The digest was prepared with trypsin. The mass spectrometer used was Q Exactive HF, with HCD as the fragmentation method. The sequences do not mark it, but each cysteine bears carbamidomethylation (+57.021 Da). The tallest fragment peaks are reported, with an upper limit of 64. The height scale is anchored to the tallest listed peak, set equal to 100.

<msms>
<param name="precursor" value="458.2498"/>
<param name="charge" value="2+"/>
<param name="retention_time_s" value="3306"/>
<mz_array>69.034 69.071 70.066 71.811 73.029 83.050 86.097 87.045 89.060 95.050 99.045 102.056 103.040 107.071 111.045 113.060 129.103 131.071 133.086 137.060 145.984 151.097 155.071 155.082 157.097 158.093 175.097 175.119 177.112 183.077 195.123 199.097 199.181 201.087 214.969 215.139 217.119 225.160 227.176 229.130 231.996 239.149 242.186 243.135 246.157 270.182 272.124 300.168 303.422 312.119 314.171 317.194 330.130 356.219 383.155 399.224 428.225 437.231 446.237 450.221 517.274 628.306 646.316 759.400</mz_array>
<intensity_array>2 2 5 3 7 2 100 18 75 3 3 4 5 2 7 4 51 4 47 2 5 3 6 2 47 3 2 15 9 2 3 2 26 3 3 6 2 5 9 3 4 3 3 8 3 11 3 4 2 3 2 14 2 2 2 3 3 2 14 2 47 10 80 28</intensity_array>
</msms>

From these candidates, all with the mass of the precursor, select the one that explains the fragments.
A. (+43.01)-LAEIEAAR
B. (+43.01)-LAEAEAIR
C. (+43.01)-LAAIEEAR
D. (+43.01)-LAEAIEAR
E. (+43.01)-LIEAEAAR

Final answer: E, (+43.01)-LIEAEAAR.

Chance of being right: 0.90
Ion assignments: {"86.097": "imm L/I", "102.056": "imm E", "129.103": "a(1)", "157.097": "b(1)", "158.093": "y(1)-17", "175.119": "y(1)", "183.077": "int. EA-18", "201.087": "int. EA", "215.139": "int. IE-28", "229.130": "y(2)-17", "242.186": "a(2)", "243.135": "int. IE", "246.157": "y(2)", "270.182": "b(2)", "272.124": "int. AEA", "300.168": "y(3)-17", "312.119": "int. EAE-18", "314.171": "int. IEA", "317.194": "y(3)", "330.130": "int. EAE", "399.224": "b(3)", "428.225": "y(4)-18", "446.237": "y(4)", "517.274": "y(5)", "628.306": "y(6)-18", "646.316": "y(6)", "759.400": "y(7)"}